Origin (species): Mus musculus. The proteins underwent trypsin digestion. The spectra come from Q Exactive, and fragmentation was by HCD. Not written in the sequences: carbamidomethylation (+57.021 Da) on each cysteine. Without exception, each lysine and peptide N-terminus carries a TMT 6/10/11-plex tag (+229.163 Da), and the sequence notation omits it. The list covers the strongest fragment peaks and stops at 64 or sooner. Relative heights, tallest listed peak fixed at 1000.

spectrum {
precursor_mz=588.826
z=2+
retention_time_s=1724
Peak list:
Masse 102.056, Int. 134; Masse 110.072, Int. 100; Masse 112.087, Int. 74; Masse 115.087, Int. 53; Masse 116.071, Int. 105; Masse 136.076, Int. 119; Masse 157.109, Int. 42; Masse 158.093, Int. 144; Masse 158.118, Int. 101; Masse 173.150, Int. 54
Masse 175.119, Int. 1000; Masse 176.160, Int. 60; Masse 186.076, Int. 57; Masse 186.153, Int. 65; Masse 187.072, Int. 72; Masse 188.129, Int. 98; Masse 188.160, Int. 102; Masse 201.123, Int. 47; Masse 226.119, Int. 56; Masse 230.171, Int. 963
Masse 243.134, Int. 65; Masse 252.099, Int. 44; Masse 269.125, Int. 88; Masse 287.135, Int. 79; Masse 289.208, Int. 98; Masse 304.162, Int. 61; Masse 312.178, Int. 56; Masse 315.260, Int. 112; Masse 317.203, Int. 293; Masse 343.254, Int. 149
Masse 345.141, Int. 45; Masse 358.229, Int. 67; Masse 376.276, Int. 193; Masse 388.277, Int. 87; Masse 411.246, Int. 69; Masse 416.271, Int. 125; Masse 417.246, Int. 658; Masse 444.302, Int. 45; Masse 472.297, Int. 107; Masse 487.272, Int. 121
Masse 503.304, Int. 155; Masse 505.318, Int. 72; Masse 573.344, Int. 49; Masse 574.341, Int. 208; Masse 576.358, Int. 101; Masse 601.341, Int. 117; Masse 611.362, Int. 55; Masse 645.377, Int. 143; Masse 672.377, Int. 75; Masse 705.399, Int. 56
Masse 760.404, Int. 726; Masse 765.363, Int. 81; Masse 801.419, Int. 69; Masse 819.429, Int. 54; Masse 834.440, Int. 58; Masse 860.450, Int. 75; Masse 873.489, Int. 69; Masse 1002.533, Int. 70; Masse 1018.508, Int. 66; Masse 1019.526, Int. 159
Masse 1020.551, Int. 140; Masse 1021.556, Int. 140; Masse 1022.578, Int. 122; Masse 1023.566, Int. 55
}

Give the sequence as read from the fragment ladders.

Precursor at m/z 588.826 and 2+, hence neutral mass 1175.637 Da.

With water plus a proton (19.018) as the starting point, the y ladder from the C-terminus reads:
y1 175.119: +156.101 = R
y2 304.162: +129.043 = E
y3 417.246: +113.084 = L/I
y ion 860.450: +443.204 = a gap, not read here
How far from the last y ion to MH+? 316.19 = S with the terminal +229.16

The b-ion series, read from the N-terminus, with a start of 1.007 (one proton):
b1 317.203: +316.196 = S with the terminal +229.16
b2 416.271: +99.068 = V
b3 503.304: +87.033 = S
b4 574.341: +71.037 = A
b5 645.377: +71.036 = A
b6 760.404: +115.027 = D
b7 873.489: +113.085 = L/I
b8 1002.533: +129.044 = E
Difference between MH+ less water and the last b ion: 156.10 = R

The peptide matched here is SVSAADIER; its mass is calculated as 1175.635 Da. Caveat: nothing in these steps tells L from I.

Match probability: 99%
Peak assignments: imm E at 102.06, imm R-NH3 at 112.09, y1-H2O+ at 157.11, y1-NH3+ at 158.09, y1+ at 175.12, AD internal at 187.07, intact tag at 230.17, IE internal at 243.13, y2-NH3+ at 287.14, a1+ at 289.21, y2+ at 304.16, b1+ at 317.20, SAAD internal at 345.14, a2+ at 388.28, b2+ at 416.27, y3+ at 417.25, b3+ at 503.30, b4+ at 574.34, b5+ at 645.38, b6+ at 760.40, y8+ at 860.45, b7+ at 873.49, b8+ at 1002.53